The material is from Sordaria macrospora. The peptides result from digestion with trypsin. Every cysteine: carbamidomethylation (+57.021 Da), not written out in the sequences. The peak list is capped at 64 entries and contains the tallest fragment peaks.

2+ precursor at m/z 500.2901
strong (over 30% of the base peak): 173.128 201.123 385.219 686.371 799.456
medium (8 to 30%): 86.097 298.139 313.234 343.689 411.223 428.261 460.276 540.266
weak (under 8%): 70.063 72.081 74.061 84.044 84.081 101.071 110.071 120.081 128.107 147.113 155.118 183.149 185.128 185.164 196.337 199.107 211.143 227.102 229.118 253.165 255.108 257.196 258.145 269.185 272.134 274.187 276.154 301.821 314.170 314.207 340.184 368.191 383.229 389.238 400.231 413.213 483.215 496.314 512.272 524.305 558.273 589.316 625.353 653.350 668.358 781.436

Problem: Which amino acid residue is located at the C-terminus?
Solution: Lysine (K)

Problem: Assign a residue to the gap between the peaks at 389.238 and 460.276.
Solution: The gap comes to 71.038. The residue that fits is alanine (A), residue mass 71.037.

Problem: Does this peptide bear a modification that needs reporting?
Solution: The answer is no.

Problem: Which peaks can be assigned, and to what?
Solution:
147.113  y1
276.154  y2
389.238  y3
460.276  y4
589.316  y5
686.371  y6
343.689  y6 2+
799.456  y7
400.231  y7 2+
201.123  b2
314.207  b3
258.145  y2-H2O
668.358  y6-H2O
74.061  a1
173.128  a2
183.149  int LP-CO
185.128  int AL
199.107  int PE-CO
211.143  int LP
227.102  int PE
298.139  int PEA
314.170  int EAL
340.184  int LPE
411.223  int LPEA
540.266  int PEALE
70.063  Imm-P
72.081  Imm-V
84.044  Imm-E-H2O
84.081  Imm-K-NH3
86.097  Imm-L/I

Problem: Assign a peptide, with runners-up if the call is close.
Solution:
#1 TVLPEALEK (confidence 99%)

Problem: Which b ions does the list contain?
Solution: b2 and b3.

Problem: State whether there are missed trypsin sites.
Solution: Zero.

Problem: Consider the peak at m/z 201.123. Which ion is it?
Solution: m/z 201.123 is due to b2, that is, the first 2 residues (TV), charge 1+.